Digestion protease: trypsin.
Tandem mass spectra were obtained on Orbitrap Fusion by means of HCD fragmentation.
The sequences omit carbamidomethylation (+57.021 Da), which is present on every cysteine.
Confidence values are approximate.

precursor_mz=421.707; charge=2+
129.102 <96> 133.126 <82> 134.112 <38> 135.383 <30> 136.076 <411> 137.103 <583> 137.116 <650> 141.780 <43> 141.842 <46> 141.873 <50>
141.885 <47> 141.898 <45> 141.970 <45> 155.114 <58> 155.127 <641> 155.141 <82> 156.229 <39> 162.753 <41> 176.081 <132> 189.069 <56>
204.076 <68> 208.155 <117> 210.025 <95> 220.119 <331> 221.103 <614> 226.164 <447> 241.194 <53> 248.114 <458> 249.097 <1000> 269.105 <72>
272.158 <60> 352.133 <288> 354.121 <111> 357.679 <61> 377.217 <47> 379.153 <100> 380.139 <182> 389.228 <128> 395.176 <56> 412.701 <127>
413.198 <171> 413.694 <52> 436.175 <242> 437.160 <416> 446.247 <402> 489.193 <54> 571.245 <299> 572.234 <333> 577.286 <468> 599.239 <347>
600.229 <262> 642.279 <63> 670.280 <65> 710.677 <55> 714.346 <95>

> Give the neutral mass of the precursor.
The expression (m/z − 1.00728) × 2 evaluates to 841.399 Da.

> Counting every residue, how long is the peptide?
7 amino acid residues.

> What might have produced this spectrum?
QHMGYAK(+8) (prob. 0.99)

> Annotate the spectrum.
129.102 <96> [?] 133.126 <82> [?] 134.112 <38> [?] 135.383 <30> [?] 136.076 <411> [immonium Y] 137.103 <583> [?] 137.116 <650> [y1-H2O] 141.780 <43> [?] 141.842 <46> [?] 141.873 <50> [?]
141.885 <47> [?] 141.898 <45> [?] 141.970 <45> [?] 155.114 <58> [?] 155.127 <641> [y1] 155.141 <82> [?] 156.229 <39> [?] 162.753 <41> [?] 176.081 <132> [?] 189.069 <56> [int MG]
204.076 <68> [?] 208.155 <117> [y2-H2O] 210.025 <95> [?] 220.119 <331> [?] 221.103 <614> [?] 226.164 <447> [y2] 241.194 <53> [?] 248.114 <458> [b2-H2O] 249.097 <1000> [b2-NH3] 269.105 <72> [int HM]
272.158 <60> [?] 352.133 <288> [int MGY] 354.121 <111> [?] 357.679 <61> [y6^2] 377.217 <47> [?] 379.153 <100> [b3-H2O] 380.139 <182> [b3-NH3] 389.228 <128> [y3] 395.176 <56> [?] 412.701 <127> [parent-H2O^2]
413.198 <171> [parent-NH3^2] 413.694 <52> [?] 436.175 <242> [b4-H2O] 437.160 <416> [b4-NH3] 446.247 <402> [y4] 489.193 <54> [int HMGY] 571.245 <299> [?] 572.234 <333> [?] 577.286 <468> [y5] 599.239 <347> [b5-H2O]
600.229 <262> [b5-NH3] 642.279 <63> [?] 670.280 <65> [b6-H2O] 710.677 <55> [?] 714.346 <95> [y6]

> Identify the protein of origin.
Luc7-like protein 3 (LUC7L3, O95232), residues 216 to 222.

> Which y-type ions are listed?
y1, y2, y3, y4, y5 and y6.

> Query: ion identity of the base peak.
The peak at m/z 249.097 comes from b2-NH3, that is, the first 2 residues (QH), charge 1+ after loss of ammonia.